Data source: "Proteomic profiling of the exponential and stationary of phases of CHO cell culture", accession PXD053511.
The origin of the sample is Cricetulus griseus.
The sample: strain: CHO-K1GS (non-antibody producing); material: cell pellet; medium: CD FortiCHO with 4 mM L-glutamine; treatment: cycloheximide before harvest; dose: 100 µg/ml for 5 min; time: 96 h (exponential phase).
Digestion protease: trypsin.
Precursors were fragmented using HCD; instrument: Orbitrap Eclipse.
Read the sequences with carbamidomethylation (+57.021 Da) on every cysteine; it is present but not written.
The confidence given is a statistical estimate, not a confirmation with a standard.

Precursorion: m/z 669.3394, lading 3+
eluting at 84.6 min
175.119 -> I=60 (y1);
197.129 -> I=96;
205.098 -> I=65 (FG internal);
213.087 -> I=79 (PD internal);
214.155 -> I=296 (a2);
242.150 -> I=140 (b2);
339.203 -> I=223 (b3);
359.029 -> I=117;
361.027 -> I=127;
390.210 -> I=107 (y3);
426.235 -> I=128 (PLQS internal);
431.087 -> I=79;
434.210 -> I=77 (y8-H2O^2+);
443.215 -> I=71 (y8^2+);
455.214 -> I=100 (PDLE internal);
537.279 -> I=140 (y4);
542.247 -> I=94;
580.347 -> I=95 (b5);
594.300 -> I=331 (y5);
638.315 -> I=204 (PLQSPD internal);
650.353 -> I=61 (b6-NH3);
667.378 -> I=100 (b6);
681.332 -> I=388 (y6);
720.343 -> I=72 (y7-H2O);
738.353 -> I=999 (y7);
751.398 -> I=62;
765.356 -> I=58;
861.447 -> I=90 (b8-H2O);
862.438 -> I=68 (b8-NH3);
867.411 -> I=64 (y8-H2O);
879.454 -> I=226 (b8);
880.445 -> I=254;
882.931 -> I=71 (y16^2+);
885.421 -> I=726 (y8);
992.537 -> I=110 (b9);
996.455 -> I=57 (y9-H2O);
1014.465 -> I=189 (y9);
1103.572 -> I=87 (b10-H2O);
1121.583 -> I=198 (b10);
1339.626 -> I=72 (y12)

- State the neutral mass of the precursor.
  A neutral mass of 2004.996 Da follows from (m/z − 1.00728) × 3.

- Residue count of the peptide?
  Its length is 18 residues.

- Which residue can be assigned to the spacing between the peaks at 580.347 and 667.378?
  The two peaks differ by 87.031; this matches serine (S), residue mass 87.032.

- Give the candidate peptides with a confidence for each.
  QIPLQSPDLEFGSGFQSR
Chance of being right: 99%

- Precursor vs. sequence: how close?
  That is an error of +2.9 ppm, since the calculated m/z is 669.3374.